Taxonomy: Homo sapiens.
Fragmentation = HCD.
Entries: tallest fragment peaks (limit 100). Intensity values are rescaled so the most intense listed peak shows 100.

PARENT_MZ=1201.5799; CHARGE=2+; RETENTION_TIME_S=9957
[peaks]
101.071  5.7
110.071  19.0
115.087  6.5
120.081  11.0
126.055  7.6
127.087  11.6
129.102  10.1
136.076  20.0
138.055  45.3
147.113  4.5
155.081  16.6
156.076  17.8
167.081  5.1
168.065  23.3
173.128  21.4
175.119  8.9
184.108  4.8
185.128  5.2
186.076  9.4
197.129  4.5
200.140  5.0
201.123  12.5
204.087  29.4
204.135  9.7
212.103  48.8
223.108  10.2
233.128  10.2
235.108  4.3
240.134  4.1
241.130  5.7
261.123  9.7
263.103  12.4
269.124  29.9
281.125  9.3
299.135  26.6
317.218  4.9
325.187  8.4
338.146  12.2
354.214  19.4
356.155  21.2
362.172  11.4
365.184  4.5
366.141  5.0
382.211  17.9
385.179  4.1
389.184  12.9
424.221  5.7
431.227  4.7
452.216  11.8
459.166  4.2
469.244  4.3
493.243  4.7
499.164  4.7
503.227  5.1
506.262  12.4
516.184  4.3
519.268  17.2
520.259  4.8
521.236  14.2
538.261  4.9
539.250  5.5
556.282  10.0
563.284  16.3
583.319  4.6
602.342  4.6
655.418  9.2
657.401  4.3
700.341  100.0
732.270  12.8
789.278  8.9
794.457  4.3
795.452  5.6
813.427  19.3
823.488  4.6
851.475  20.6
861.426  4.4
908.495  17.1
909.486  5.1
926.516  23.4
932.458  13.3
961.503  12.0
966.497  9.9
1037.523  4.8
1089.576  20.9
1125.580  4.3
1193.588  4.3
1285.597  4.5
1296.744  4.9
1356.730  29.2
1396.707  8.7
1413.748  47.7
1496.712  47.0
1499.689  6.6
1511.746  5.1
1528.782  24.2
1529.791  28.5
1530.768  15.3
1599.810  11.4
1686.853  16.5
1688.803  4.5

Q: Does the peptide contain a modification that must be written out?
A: The answer is yes: carbamidomethylation on C7 and deamidation on N10.

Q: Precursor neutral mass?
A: (m/z − 1.00728) × 2 = 2401.145 Da.

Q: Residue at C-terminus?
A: Tyrosine, i.e. Y.

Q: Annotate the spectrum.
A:
m/z 506.262: y4
m/z 563.284: y5
m/z 700.341: y6
m/z 813.427: y7
m/z 926.516: y8
m/z 1089.576: y9
m/z 1356.730: y12
m/z 1413.748: y13
m/z 1528.782: y14
m/z 1599.810: y15
m/z 1686.853: y16
m/z 201.123: b2
m/z 469.244: b5
m/z 556.282: b6
m/z 909.486: y8-17
m/z 1511.746: y14-17
m/z 240.134: b3-18
m/z 452.216: b5-17
m/z 538.261: b6-18
m/z 539.250: b6-17
m/z 173.128: a2
m/z 212.103: GPG internal
m/z 269.124: GPN internal
m/z 281.125: PNS-18 internal
m/z 299.135: PNS internal
m/z 325.187: PNL internal
m/z 356.155: GPNS internal
m/z 382.211: LGPN internal
m/z 431.227: PGLY internal
m/z 459.166: PNSC(cam) internal
m/z 657.401: PGLYLI internal
m/z 110.071: imm H
m/z 136.076: imm Y
m/z 1529.791: y14 isotope

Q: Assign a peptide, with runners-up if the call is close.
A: {"SLGPNSC(cam)SAN(deam)GPGLYLIHGPNLY": 0.99}

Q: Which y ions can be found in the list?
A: y4, y5, y6, y7, y8, y9, y12, y13, y14, y15 and y16.

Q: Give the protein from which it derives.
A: Hemopexin (HPX, P02790), residues 412 to 434.

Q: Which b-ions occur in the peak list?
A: b2, b5 and b6.